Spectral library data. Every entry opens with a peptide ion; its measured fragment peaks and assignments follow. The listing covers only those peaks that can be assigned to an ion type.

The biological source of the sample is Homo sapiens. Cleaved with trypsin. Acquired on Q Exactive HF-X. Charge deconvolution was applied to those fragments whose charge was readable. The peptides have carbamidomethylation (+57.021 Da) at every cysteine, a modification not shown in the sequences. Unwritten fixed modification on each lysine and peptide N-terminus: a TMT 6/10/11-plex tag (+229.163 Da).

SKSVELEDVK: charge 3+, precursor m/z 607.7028
230.170	21	tag ion
317.202	2	b1
376.276	12	y1
475.344	16	y2
590.371	6	y3
646.465	2	a2
674.459	2	b2
719.414	5	y4
733.498	3	a3
761.492	7	b3
832.565	10	a4
860.561	7	b4
961.540	3	y6
961.608	7	a5
989.604	21	b5
1074.693	2	a6
1102.688	6	b6
1147.639	2	y8
1231.731	7	b7
1346.758	29	b8
1445.826	2	b9
1821.096	100	parent
Probability: 99%

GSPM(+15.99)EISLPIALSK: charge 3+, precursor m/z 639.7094
183.149	47	internal-LP-CO
211.144	25	internal-LP
230.170	61	tag ion
282.181	25	internal-PIA
374.223	22	b2
376.275	70	y1
463.307	56	y2
576.392	35	y3
618.312	51	b4
647.429	56	y4
683.356	41	b5-CH4SO
747.354	73	b5
760.512	11	y5
857.566	58	y6
860.438	10	b6
883.472	14	b7-CH4SO
929.459	36	b7-H2O
947.470	28	b7
1917.118	100	parent
Probability: 99%

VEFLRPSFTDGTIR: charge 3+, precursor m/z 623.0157
120.081	9	immonium F
175.119	30	y1
230.170	30	tag ion
301.243	10	a1
329.239	15	b1
446.272	38	y4
458.283	15	b2
605.350	16	b3
874.535	13	b5
993.500	25	y9
1421.763	29	b10
1478.785	10	b11
1551.838	15	a12
1579.833	10	b12
1867.028	100	parent
Probability: 99%

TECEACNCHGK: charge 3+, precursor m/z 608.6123
110.071	56	immonium H
133.043	31	immonium C(cam)
230.170	42	tag ion
331.218	6	b1
376.275	13	y1
433.297	100	y2
460.259	15	b2
570.355	60	y3
620.291	10	b3
721.336	8	a4
730.384	11	y4
749.333	38	b4
820.371	32	b5
844.429	10	y5
952.405	7	a6
980.402	17	b6
1094.443	7	b7
Probability: 99%